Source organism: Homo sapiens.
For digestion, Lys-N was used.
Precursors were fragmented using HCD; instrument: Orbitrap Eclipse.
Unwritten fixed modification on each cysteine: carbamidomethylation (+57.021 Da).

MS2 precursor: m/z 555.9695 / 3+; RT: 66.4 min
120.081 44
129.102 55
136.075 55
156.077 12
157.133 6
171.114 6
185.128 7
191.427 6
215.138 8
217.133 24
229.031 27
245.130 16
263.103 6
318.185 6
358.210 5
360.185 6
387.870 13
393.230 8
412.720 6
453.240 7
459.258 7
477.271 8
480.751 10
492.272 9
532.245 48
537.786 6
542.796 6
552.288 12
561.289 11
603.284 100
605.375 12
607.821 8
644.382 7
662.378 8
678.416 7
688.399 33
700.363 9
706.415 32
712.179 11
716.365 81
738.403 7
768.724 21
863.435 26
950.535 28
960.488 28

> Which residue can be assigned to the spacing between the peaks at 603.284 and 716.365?
For a gap of 113.081, the match is leucine or isoleucine (L/I), with residue mass 113.084.

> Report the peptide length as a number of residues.
Peptide length = 14 residues.

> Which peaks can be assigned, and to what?
603.284	y5
716.365	y6
136.075	Imm-Y
532.245	y4
120.081	Imm-F
688.399	b6-18
706.415	b6
950.535	b8
960.488	y8
863.435	y7
217.133	int(PF-28)
245.130	int(PF)
605.375	b5
480.751	y8^2
492.272	b4
477.271	int(VYTL)
215.138	int(TL)
393.230	b7-18^2
459.258	int(LTPF)
185.128	int(LA)
678.416	a6
157.133	int(LA-28)
358.210	int(PFL)

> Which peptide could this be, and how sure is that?
KVYTLTPFLANNRE
Assignment confidence: firm

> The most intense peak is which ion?
m/z 603.284 is identified as y5, representing the last 5 residues (ANNRE), charge 1+.

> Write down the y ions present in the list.
y4, y5, y6, y7 and y8.